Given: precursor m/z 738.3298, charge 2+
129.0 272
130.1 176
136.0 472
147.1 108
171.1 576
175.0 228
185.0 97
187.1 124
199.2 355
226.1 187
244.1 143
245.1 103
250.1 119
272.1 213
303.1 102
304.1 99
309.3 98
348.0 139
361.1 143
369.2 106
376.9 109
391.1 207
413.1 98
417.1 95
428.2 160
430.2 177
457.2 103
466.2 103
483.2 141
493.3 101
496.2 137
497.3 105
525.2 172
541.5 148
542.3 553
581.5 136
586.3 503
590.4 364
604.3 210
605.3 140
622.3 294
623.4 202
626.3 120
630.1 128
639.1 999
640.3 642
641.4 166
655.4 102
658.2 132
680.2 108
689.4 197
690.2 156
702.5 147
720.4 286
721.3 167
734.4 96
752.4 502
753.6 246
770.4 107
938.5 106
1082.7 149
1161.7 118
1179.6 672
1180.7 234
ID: TPPGSGEPPKS(+79.97)GER
Confidence: very strong, 99%
Other contenders: none
PTMs: phosphorylation on S11; Share of listed intensity explained: 27%; Source protein: Microtubule-associated protein tau (Mapt, P10637); Protein positions: 473-486; Neutral mass: 1474.645 Da; Residues the ladder does not order: T1-P2, P3-E7, P8-S11, G12-E13
Assigned peaks: 175.0 y1+, 361.1 y3+, 199.2 b2+, 626.3 b7+, 430.2 y4-H3PO4+, 655.4 y6-H3PO4+, 752.4 y7-H3PO4+, 938.5 y9-H3PO4+, 1082.7 y11-H3PO4+, 1179.6 y12-H3PO4+, 590.4 y12-H3PO4++, 171.1 a2+, 689.4 parent-H3PO4++

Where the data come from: Origin (species): Mus musculus. The measurements were made on Orbitrap Fusion Lumos. The fragment scans are low resolution (about ±0.5 m/z).